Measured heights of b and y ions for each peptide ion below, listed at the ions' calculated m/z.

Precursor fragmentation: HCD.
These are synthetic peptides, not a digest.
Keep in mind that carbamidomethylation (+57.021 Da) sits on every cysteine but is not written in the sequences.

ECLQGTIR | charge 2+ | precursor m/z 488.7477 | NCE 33
175.119   3726 y1
287.669   35 y5 2+
288.203   366 y2
290.081   742 b2
389.251   280 y3
403.165   91 b3
424.226   48 y7 2+
446.272   10000 y4
531.223   116 b4
574.331   2656 y5
687.415   2428 y6
802.376   61 b7
847.445   162 y7

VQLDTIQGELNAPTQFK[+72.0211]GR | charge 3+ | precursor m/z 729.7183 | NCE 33
175.119   901 y1
228.134   3333 b2
232.140   971 y2
341.218   553 b3
432.257   694 y3
453.246   2197 y7 2+
456.245   302 b4
488.764   399 y8 2+
557.293   737 b5
579.325   1429 y4
670.377   613 b6
707.383   1385 y5
798.436   299 b7
808.431   1930 y6
855.457   296 b8
905.484   10000 y7
976.521   1917 y8
978.507   117 b17 2+
984.500   721 b9
1090.564   2549 y9
1097.584   130 b10
1203.648   648 y10
1282.664   292 b12
1332.691   112 y11
1389.712   594 y12

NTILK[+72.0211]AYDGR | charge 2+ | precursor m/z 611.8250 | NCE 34
175.119   577 y1
216.098   3447 b2
232.140   4397 y2
329.182   2142 b3
347.167   668 y3
391.196   375 y6 2+
442.266   302 b4
447.738   399 y7 2+
504.280   99 y8 2+
510.231   1681 y4
581.268   5562 y5
642.382   102 b5
781.384   6875 y6
894.468   10000 y7
1007.552   3696 y8
1108.600   83 y9

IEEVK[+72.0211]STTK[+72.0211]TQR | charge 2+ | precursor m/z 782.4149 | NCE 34
175.119   6055 y1
243.134   3647 b2
372.177   3320 b3
404.225   1530 y3
604.341   1227 y4
705.389   908 y5
806.437   10000 y6
893.469   9688 y7
1093.585   4690 y8
1192.653   2063 y9
1321.696   1307 y10